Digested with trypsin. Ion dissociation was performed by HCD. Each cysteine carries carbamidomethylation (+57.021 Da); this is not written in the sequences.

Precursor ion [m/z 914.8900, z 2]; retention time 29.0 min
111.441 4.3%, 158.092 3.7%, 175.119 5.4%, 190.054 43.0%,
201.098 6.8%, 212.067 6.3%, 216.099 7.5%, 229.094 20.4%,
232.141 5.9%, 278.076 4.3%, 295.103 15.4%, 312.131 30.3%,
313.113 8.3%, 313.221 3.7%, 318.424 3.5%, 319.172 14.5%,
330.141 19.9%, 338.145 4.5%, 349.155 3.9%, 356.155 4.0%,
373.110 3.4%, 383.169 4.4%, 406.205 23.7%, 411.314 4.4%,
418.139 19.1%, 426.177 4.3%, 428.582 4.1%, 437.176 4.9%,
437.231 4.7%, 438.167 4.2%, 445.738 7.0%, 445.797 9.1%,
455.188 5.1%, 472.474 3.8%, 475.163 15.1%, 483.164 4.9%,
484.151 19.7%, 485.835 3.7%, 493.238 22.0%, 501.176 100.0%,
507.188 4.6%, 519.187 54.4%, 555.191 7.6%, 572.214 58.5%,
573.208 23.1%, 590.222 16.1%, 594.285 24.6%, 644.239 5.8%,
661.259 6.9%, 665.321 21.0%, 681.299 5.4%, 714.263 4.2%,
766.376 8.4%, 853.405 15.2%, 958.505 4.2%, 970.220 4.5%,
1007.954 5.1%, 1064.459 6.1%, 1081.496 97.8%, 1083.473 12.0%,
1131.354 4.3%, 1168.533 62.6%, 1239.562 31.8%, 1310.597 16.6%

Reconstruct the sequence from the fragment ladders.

The precursor ion at m/z 914.8900 carries charge 2+, so its neutral mass is 1827.765 Da.

The y-ion series, read from the C-terminus, with a start of 19.018 (water plus a proton):
y1 175.119: +156.101 = R
y2 232.141: +57.022 = G
y3 319.172: +87.031 = S
y4 406.205: +87.033 = S
y5 493.238: +87.033 = S
y6 594.285: +101.047 = T
y7 665.321: +71.036 = A
y8 766.376: +101.055 = T
y9 853.405: +87.029 = S
y11 1081.496: +228.091 = possibly M + P, or N + N
y12 1168.533: +87.037 = S
y13 1239.562: +71.029 = A
y14 1310.597: +71.035 = A
Subtract the last y ion from the whole peptide (MH+): 518.18 = a gap that this step does not resolve

The b series is read from the N-terminus and starts from a proton (1.007):
b1 190.054: +189.047 = M(+15.99) with the terminal +42.01
b3 418.139: +228.085 = possibly M + P, or N + N
b4 519.187: +101.048 = T
b5 590.222: +71.035 = A
b6 661.259: +71.037 = A

That gives [+42.0106]-M[+15.9949][gap 228.085]TAAS[gap 228.091]STATSSSGR; these steps do not settle the rest.

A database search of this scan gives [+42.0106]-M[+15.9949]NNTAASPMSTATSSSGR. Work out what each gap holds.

NN weighs 228.086, for the gap of 228.085.
PM weighs 228.093, for the gap of 228.091.
Total: 1827.773 Da calculated, 1827.765 Da from the precursor.

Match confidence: almost certain, 99%
Fragment assignments: {"501.176": "b4-H2O", "1081.496": "y11", "1168.533": "y12", "572.214": "b5-H2O", "519.187": "b4", "190.054": "b1", "1239.562": "y13", "312.131": "internal NNT-H2O", "594.285": "y6", "406.205": "y4", "493.238": "y5", "665.321": "y7", "229.094": "internal NN", "330.141": "internal NNT", "418.139": "b3", "1310.597": "y14", "590.222": "b5", "853.405": "y9", "319.172": "y3", "766.376": "y8", "216.099": "internal NT", "661.259": "b6", "201.098": "internal NN-CO", "1064.459": "y11-NH3", "232.141": "y2", "644.239": "b6-NH3", "175.119": "y1", "455.188": "b4-CH4SO", "158.092": "y1-NH3"}